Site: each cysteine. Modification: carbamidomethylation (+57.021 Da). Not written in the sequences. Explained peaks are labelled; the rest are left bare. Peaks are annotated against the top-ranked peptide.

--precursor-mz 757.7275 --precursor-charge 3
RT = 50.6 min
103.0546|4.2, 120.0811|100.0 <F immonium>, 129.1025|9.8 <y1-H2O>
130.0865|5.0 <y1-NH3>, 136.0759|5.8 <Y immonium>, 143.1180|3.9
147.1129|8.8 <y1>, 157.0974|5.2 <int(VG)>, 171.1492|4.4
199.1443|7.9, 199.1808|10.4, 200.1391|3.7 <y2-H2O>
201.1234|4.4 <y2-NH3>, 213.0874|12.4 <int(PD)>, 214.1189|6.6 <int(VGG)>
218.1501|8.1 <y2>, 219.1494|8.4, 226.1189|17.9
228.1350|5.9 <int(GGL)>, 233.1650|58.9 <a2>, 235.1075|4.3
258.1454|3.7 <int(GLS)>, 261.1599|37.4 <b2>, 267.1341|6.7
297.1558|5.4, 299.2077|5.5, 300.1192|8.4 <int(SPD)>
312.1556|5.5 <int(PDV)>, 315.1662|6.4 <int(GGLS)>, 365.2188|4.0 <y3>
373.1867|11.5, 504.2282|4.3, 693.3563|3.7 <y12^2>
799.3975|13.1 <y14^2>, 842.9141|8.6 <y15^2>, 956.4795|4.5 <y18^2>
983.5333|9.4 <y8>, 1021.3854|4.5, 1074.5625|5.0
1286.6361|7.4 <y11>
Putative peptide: IFVGGLSPDVSTDGLREYFAK
Certainty: 0.99
Modified residues: none
Precursor error: +1.0 ppm
Precursor neutral mass: 2270.161 Da

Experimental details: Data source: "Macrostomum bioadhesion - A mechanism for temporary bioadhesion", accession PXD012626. Sample source (organism): Macrostomum lignano. Proteins were proteolysed with trypsin. Acquisition: HCD on Q Exactive.